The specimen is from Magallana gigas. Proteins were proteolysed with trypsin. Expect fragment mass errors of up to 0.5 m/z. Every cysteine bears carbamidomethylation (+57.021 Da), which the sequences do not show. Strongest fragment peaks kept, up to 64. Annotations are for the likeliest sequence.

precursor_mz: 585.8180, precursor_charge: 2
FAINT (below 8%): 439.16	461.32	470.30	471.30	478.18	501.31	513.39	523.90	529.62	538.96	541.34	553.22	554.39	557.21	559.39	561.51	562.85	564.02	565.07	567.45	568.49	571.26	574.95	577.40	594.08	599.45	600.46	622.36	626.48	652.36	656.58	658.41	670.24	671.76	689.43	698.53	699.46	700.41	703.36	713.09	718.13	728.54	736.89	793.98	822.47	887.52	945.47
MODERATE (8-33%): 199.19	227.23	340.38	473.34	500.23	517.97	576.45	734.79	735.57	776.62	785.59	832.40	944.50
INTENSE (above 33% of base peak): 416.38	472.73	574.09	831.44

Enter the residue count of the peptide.
Its length is 10 residues.

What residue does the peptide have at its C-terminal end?
That is arginine (R).

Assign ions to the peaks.
y4 (461.32), y7 +PCI (831.44), y7^2+ (416.38), y8 +L (944.50), y8^2+ (472.73), b2 +LI (227.23), b3 +L (340.38), a2 (199.19), y7 isotope (832.40), y8 isotope (945.47)

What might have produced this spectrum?
1. LILPCINGDR (0.99)

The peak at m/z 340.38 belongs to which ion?
The identity of the m/z 340.38 peak is b3: the first 3 residues (LIL), charge 1+.

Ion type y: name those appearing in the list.
y4, y7 and y8.

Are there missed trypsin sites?
None.

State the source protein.
Methanethiol oxidase (CGI_10018510, K1QI40), residues 93 to 102; number of other genes with the same peptide: 3.